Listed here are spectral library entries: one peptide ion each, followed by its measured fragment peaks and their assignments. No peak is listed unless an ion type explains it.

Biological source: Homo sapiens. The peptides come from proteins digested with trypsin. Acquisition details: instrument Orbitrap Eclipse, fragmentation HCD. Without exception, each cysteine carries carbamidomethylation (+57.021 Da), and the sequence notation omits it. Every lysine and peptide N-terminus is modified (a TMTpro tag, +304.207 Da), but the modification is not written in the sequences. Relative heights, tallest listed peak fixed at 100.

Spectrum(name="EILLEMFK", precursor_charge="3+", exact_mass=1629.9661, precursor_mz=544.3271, mz=[120.080, 215.138, 243.133, 299.696, 305.213, 434.255, 451.318, 519.344, 547.339, 598.386, 632.427, 660.423, 729.426, 745.511, 773.506, 840.455, 858.469, 874.556, 902.548], int=[19, 5, 10, 6, 7, 31, 72, 7, 69, 54, 7, 100, 22, 4, 37, 5, 9, 2, 40], ann=["immonium F", "internal-LE-CO", "internal-LE", "y2++", "tag ion", "b1+", "y1+", "a2+", "b2+", "y2+", "a3+", "b3+", "y3+", "a4+", "b4+", "y4-H2O+", "y4+", "a5+", "b5+"])
Confidence: secure, 99%